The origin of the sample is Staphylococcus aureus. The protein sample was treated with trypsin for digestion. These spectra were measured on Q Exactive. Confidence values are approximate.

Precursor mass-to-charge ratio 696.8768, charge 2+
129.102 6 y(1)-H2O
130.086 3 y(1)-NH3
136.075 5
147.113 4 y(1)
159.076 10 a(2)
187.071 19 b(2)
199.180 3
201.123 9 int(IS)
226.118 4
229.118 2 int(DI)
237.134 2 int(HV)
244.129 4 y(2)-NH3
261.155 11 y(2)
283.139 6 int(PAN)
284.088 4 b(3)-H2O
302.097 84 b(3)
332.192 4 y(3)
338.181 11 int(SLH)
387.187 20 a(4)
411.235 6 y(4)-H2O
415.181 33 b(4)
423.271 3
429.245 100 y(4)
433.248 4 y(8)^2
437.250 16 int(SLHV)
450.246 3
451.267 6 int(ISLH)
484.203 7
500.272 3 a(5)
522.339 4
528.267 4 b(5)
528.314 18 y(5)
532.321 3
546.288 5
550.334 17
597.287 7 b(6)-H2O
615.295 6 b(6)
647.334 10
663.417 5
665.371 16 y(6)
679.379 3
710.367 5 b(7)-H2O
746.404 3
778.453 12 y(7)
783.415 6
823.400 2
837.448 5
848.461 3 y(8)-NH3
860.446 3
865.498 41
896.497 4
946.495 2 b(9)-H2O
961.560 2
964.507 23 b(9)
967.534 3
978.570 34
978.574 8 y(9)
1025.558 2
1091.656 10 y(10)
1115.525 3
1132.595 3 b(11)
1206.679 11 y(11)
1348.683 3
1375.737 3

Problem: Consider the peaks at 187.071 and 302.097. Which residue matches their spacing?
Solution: The observed gap, 115.026, agrees with the residue mass of aspartate (D), 115.027.

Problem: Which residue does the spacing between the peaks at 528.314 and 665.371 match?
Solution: The separation is 137.057, consistent with histidine (H) at residue mass 137.059.

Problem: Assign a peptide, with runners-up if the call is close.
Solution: DADIISLHVPANK [almost certain]

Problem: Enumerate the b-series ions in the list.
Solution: b2, b3, b4, b5, b6, b9 and b11.

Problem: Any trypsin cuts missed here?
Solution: No, none.

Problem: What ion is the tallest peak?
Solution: The peak at m/z 429.245 is the ion y(4), which here means the last 4 residues (PANK), charge 1+.